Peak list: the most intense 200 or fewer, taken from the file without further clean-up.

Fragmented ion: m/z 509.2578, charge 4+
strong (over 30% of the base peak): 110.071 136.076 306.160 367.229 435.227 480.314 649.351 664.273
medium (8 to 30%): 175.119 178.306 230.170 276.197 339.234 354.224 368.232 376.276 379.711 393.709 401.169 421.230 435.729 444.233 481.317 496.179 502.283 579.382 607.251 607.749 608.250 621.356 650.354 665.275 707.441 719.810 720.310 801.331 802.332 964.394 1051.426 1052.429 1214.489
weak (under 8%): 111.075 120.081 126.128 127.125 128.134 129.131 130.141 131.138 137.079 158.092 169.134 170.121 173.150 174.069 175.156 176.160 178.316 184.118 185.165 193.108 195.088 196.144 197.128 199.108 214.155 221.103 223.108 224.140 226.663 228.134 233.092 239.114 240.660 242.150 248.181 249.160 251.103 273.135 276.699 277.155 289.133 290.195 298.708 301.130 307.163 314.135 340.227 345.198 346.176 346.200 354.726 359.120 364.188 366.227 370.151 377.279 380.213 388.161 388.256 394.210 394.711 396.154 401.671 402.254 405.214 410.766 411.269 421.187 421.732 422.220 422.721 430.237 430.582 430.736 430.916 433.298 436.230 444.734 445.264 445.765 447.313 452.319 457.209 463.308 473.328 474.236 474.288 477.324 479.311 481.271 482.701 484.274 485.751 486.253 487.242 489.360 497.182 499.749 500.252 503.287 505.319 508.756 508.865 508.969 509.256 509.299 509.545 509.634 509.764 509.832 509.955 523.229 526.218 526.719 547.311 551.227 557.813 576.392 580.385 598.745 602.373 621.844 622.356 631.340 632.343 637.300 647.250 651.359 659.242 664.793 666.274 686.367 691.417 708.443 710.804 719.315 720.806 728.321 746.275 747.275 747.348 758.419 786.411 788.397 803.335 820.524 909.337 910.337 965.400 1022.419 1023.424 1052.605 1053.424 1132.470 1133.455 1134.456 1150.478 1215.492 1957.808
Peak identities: 175.119 (y1+ +R), 306.160 (y2+ +M), 421.187 (y3+ +D), 607.251 (y5+ +GE), 664.273 (y6+ +G), 801.331 (y7+ +H), 401.169 (y7++), 964.394 (y8+ +Y), 482.701 (y8++), 1051.426 (y9+ +S), 526.218 (y9++), 1214.489 (y10+ +Y), 607.749 (y10++), 728.321 (y12++ +QL), 367.229 (b1+ +[+229.1629]-H), 184.118 (b1++), 480.314 (b2+ +I), 240.660 (b2++), 579.382 (b3+ +V), 290.195 (b3++), 707.441 (b4+ +Q), 354.224 (b4++), 820.524 (b5+ +L), 410.766 (b5++), 158.092 (y1-NH3+), 289.133 (y2-NH3+), 647.250 (y6-NH3+), 598.745 (y10-H2O++), 719.315 (y12-H2O++), 719.810 (y12-NH3++), 402.254 (b5-NH3++), 1052.605 (b7-H2O+), 339.234 (a1+), 452.319 (a2+), 509.256 (parent++++), 195.088 (int(HG)), 214.155 (int(QL-CO)), 223.108 (int(YS-CO)), 228.134 (int(VQ)), 233.092 (int(YS-H2O)), 242.150 (int(QL)), 249.160 (int(LY-CO)), 251.103 (int(YS)), 273.135 (int(YH-CO)), 277.155 (int(LY)), 301.130 (int(YH)), 346.176 (int(LYS-H2O)), 359.120 (int(GGED)), 364.188 (int(LYS)), 370.151 (int(SYH-H2O)), 388.161 (int(SYH)), 405.214 (int(QLY)), 551.227 (int(YSYH)), 110.071 (immonium H), 136.076 (immonium Y), 230.170 (whole tag), 126.128 (tag reporter), 127.125 (tag reporter), 128.134 (tag reporter), 129.131 (tag reporter), 130.141 (tag reporter), 131.138 (tag reporter), 111.075 (immonium H isotope), 137.079 (immonium Y isotope), 307.163 (y2+ isotope), 354.726 (b4++ isotope), 368.232 (b1+ isotope), 401.671 (y7++ isotope), 411.269 (b5++ isotope), 481.317 (b2+ isotope), 526.719 (y9++ isotope), 580.385 (b3+ isotope), 608.250 (y10++ isotope), 665.275 (y6+ isotope), 666.274 (y6+ 2nd isotope), 708.443 (b4+ isotope), 720.310 (y12-NH3++ isotope), 720.806 (y12-NH3++ 2nd isotope), 802.332 (y7+ isotope), 803.335 (y7+ 2nd isotope), 965.400 (y8+ isotope), 1052.429 (y9+ isotope), 1053.424 (y9+ 2nd isotope), 1215.492 (y10+ isotope)
ID: [+229.1629]-HIVQLYSYHGGEDMR
Estimated probability: 0.99
Also possible: none found
Modified residues: a TMT 6/10/11-plex tag on the N-terminus | Elemental formula: C87[13C]4H137N24[15N]O26S | Mass error: +1.4 ppm | Cleavages seen: 13 of 14 | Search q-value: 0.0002 | Order not shown by the fragments: G11-E12

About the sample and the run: Organism: Arabidopsis thaliana. Conditions of this sample: strain: Col-4; material: seedlings; genotype: wild type; medium: half-strength Murashige and Skoog, 1% sucrose, agar; fraction: 5. Enzyme used for proteolysis: trypsin. Instrument and fragmentation method: Orbitrap Fusion Lumos, HCD.